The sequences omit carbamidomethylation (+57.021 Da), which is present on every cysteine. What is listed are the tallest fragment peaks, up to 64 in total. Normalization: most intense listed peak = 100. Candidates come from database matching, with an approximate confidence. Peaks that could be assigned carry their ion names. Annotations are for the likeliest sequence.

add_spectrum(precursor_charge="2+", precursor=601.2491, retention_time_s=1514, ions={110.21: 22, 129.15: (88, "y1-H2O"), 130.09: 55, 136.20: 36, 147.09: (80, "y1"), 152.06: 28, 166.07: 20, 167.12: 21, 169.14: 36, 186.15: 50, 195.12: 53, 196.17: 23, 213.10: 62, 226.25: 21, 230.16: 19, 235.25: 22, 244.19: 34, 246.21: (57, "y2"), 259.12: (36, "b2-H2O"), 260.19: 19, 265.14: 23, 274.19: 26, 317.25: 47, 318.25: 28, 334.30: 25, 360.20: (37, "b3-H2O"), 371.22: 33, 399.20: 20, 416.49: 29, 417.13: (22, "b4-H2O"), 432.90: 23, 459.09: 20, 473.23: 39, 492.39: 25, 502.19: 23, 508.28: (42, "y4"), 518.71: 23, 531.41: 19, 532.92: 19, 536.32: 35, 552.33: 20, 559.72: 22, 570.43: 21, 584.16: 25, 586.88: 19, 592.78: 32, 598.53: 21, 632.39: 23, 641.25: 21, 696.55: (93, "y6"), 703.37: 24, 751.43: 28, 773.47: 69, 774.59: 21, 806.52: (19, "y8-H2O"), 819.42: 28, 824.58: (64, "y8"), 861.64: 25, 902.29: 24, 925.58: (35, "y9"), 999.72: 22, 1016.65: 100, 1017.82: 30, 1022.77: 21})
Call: EM(ox)TGAGMM(ox)DVK
How sure: leaning
Alternatives: EM(ox)TGAGM(ox)MDVK (doubtful)
The fragments leave the site open.
Organism: Deinococcus radiodurans

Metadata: Digest: trypsin. Fragmentation mode: HCD. Fragment masses are of low resolution, good to about 0.5 m/z.